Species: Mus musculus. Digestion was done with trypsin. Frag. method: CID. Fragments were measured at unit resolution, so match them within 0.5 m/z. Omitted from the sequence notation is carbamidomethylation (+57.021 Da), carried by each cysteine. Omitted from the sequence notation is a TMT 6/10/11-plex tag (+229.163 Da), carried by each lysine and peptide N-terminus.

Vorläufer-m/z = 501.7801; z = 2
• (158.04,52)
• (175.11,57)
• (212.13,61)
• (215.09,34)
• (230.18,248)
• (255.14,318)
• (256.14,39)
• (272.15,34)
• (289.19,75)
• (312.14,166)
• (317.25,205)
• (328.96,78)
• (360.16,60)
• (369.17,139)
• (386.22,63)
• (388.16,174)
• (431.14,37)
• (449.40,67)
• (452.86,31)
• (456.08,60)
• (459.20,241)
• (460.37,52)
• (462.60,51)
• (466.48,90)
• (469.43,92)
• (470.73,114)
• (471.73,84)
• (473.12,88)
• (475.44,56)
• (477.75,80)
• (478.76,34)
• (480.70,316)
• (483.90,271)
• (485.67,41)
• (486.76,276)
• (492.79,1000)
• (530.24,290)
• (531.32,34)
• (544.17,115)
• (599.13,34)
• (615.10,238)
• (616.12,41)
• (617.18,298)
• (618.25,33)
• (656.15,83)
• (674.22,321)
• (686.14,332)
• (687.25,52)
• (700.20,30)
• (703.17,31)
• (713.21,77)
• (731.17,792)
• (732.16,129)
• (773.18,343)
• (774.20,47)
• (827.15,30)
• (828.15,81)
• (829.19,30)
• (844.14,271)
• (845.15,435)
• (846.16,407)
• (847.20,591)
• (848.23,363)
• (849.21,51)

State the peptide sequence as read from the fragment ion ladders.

A neutral mass of 1001.546 Da follows from the precursor at m/z 501.7801 with charge 2+.

From a start of water plus a proton (19.018), the y ions read from the C-terminal end:
y1 175.11: +156.09 = R
y2 272.15: +97.04 = P
y3 328.96: +56.81 = G
y4 386.22: +57.26 = G
y5 473.12: +86.90 = S
y6 544.17: +71.05 = A
y7 615.10: +70.93 = A
y8 686.14: +71.04 = A
Mass difference, last y ion to MH+: 316.41 = S with the terminal +229.16

Starting from a proton (1.007), the b series reads from the N-terminus:
b2 388.16: +387.15 = maybe A + S, or G + T, after taking off the terminal +229.16; order not shown
b3 459.20: +71.04 = A
b4 530.24: +71.04 = A
b5 617.18: +86.94 = S
b6 674.22: +57.04 = G
b7 731.17: +56.95 = G
Last b ion to whole peptide (MH+, less water): 253.37 = maybe P + R; order not shown

The peptide comes out as SAAASGGPR, calculated mass 1001.546 Da.

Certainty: high, 99%
Assignments: 175.11 [y1]; 272.15 [y2]; 328.96 [y3]; 386.22 [y4]; 473.12 [y5]; 544.17 [y6]; 615.10 [y7]; 686.14 [y8]; 388.16 [b2]; 459.20 [b3]; 530.24 [b4]; 617.18 [b5]; 674.22 [b6]; 731.17 [b7]; 158.04 [y1-NH3]; 312.14 [y3-NH3]; 369.17 [y4-NH3]; 456.08 [y5-NH3]; 599.13 [b5-H2O]; 656.15 [b6-H2O]; 713.21 [b7-H2O]; 289.19 [a1]; 360.16 [a2]; 431.14 [a3]; 492.79 [precursor-H2O++]; 460.37 [b3 13C]; 531.32 [b4 13C]; 616.12 [y7 13C]; 618.25 [b5 13C]; 687.25 [y8 13C]; 732.16 [b7 13C]